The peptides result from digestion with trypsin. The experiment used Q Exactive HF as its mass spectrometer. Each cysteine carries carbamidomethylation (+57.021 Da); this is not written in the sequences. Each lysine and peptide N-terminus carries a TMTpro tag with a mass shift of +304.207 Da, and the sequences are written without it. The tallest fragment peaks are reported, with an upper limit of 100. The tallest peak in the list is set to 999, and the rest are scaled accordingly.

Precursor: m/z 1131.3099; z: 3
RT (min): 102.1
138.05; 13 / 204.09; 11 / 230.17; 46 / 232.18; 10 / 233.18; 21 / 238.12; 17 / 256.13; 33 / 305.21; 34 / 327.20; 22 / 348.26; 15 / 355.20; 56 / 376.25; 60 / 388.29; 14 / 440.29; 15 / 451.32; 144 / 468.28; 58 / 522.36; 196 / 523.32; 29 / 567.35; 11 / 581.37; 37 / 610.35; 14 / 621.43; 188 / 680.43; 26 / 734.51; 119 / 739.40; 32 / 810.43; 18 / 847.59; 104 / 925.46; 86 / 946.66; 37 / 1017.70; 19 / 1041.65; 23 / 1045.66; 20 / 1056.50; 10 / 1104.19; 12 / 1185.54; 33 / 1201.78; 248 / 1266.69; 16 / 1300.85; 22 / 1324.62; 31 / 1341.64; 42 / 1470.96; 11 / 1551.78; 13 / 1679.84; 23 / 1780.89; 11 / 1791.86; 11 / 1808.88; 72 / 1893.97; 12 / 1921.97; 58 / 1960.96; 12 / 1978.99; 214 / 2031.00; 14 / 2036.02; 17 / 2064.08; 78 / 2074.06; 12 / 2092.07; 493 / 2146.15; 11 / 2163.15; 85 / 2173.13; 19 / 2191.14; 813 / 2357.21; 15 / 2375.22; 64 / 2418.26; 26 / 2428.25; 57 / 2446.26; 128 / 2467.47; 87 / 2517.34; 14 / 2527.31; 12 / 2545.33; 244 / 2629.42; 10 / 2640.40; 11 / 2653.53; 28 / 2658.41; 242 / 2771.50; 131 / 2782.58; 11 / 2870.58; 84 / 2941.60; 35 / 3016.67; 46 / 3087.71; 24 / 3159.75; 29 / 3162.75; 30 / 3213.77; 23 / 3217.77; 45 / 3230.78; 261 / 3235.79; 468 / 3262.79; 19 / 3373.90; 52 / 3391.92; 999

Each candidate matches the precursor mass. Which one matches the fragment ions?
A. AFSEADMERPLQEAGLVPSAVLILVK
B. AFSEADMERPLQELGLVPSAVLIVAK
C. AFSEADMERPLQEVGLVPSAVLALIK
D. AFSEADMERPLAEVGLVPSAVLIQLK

B, AFSEADMERPLQELGLVPSAVLIVAK. Matches (b and y ions) = 19 for A, 38 for B, 19 for C and 19 for D.

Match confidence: 99%
Fragment assignments:
- int PSA-H2O, 238.12
- int PSA, 256.13
- tag ion, 305.21
- a1, 348.26
- int VPSA, 355.20
- b1, 376.25
- y1, 451.32
- int PSAVL, 468.28
- y2, 522.36
- b2, 523.32
- int PSAVLI, 581.37
- b3, 610.35
- y3, 621.43
- y4, 734.51
- b4, 739.40
- b5, 810.43
- y5, 847.59
- b6, 925.46
- y6, 946.66
- y7, 1017.70
- b7, 1056.50
- y18 2+, 1104.19
- b8, 1185.54
- y9, 1201.78
- y10, 1300.85
- b9-NH3, 1324.62
- b9, 1341.64
- y12, 1470.96
- b11, 1551.78
- b12, 1679.84
- a13, 1780.89
- b13-NH3, 1791.86
- b13, 1808.88
- a14, 1893.97
- b14, 1921.97
- b15-H2O, 1960.96
- b15, 1978.99
- a16, 2064.08
- b16-H2O, 2074.06
- b16, 2092.07
- a17, 2163.15
- b17-H2O, 2173.13
- b17, 2191.14
- b19-H2O, 2357.21
- b19, 2375.22
- a20, 2418.26
- b20-H2O, 2428.25
- b20, 2446.26
- y20, 2467.47
- a21, 2517.34
- b21-H2O, 2527.31
- b21, 2545.33
- b22-H2O, 2640.40
- y22, 2653.53
- b22, 2658.41
- b23, 2771.50
- y23, 2782.58
- b24, 2870.58
- b25, 2941.60
- y25, 3016.67
- parent, 3391.92